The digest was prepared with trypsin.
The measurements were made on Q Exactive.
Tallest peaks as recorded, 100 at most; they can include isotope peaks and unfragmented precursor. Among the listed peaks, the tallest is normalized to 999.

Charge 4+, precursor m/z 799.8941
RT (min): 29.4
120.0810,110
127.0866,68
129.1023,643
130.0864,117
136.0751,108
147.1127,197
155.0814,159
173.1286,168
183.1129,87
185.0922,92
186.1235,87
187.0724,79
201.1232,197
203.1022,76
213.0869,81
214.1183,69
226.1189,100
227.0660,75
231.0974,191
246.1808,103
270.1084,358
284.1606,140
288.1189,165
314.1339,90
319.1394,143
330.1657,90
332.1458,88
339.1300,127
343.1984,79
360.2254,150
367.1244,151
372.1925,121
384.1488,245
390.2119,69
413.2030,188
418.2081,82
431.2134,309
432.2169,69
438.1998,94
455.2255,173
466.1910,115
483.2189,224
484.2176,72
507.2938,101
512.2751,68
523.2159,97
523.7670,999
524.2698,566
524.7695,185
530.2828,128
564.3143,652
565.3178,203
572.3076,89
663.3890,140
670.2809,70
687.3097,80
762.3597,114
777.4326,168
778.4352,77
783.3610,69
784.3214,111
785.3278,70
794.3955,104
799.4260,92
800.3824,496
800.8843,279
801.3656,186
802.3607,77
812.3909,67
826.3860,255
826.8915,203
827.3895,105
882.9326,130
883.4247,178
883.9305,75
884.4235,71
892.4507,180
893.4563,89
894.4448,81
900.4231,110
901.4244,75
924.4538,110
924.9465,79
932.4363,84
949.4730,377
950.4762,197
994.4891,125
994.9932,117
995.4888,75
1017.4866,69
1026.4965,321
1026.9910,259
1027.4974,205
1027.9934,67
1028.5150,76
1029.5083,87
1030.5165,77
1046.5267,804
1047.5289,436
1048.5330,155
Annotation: 120.0810 (F immonium); 127.0866 (int. PG-CO); 129.1023 (y1-H2O); 130.0864 (y1-NH3); 147.1127 (y1); 155.0814 (int. PG); 173.1286 (a2); 183.1129 (b2-H2O); 185.0922 (int. TT-H2O); 186.1235 (int. NV-CO); 187.0724 (int. EG); 201.1232 (b2); 203.1022 (int. TT); 213.0869 (int. TE-H2O); 214.1183 (int. NV); 231.0974 (int. TE); 246.1808 (y2); 270.1084 (int. PGD); 284.1606 (b3-H2O); 288.1189 (int. TEG); 314.1339 (int. TTE-H2O); 319.1394 (int. GFN); 330.1657 (int. TEV); 332.1458 (int. TTE); 343.1984 (y3-NH3); 360.2254 (y3); 384.1488 (int. PGDN); 413.2030 (b4-H2O); 418.2081 (int. NVGF); 431.2134 (b4); 432.2169 (b4 isotope); 483.2189 (int. PGDNV); 484.2176 (int. PGDNV isotope); 507.2938 (y4); 512.2751 (b5-H2O); 523.7670 (y10²⁺); 524.2698 (y10²⁺ isotope); 524.7695 (y10²⁺ 2nd isotope); 530.2828 (b5); 564.3143 (y5); 565.3178 (y5 isotope); 663.3890 (y6); 762.3597 (b13²⁺); 777.4326 (y7); 778.4352 (y7 isotope); 826.3860 (b14²⁺); 826.8915 (b14²⁺ isotope); 827.3895 (b14²⁺ 2nd isotope); 882.9326 (b15²⁺); 892.4507 (y8); 893.4563 (y8 isotope); 924.4538 (b16-H2O²⁺); 949.4730 (y9); 950.4762 (y9 isotope); 1017.4866 (b28³⁺); 1026.4965 (b18²⁺); 1026.9910 (b18²⁺ isotope); 1027.4974 (b18²⁺ 2nd isotope); 1027.9934 (b18²⁺ 3rd isotope); 1028.5150 (y10-H2O); 1029.5083 (y10-NH3); 1030.5165 (y10-NH3 isotope); 1046.5267 (y10); 1047.5289 (y10 isotope); 1048.5330 (y10 2nd isotope)
Call: VTTEVKSVEM[Oxidation]HHEQLTEGVPGDNVGFNVK
Probability correct: 0.98
Other candidates: none close
Elemental formula: C137H218N38O48S
Mass error: -1.0 ppm
Matched intensity: 76%
Bonds covered: 17 of 28
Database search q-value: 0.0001
Measured neutral mass: 3195.547 Da
Peptide ends: one end was not made by the enzyme
Order not shown by the fragments: V1-T2, T3-E4, K6-E13, T16-G18